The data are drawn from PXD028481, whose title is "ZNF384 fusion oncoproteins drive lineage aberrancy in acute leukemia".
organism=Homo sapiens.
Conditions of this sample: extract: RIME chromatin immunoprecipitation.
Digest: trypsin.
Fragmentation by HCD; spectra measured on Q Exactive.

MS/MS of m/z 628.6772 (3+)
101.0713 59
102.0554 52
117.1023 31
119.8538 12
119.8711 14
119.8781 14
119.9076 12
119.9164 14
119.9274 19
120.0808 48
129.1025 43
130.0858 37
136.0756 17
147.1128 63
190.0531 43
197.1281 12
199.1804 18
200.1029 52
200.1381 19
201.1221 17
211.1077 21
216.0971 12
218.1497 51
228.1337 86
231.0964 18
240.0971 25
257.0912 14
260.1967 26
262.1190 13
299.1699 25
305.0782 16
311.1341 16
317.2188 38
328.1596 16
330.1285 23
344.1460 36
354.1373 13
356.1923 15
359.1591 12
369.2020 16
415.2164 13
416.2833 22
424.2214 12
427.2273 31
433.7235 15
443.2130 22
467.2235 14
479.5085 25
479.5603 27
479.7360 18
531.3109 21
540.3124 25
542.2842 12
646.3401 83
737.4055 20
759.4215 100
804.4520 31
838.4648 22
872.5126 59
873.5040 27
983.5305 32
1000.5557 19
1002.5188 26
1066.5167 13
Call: VQAQLNTEQLLDDVVAK [0.99]
Molecular formula: C81H138N22O29; Calculated mass: 1883.0000 Da; Explained intensity: 62%; Observed mass: 1883.010 Da; Order not fixed by the main ion series: V1-Q2, N6-E8
What each peak is: 101.0713 imm. Q; 102.0554 imm. E; 129.1025 y1-H2O; 130.0858 y1-NH3; 147.1128 y1; 200.1029 internal QA; 200.1381 a2; 201.1221 y2-NH3; 211.1077 b2-NH3; 216.0971 internal NT; 218.1497 y2; 228.1337 b2; 231.0964 internal TE; 299.1699 b3; 317.2188 y3; 328.1596 internal QAQ; 330.1285 internal DDV; 344.1460 internal LDD; 356.1923 internal QLN; 416.2833 y4; 427.2273 b4; 443.2130 internal LDDV; 531.3109 y5; 540.3124 b5; 646.3401 y6; 759.4215 y7; 872.5126 y8; 983.5305 y9-NH3; 1000.5557 y9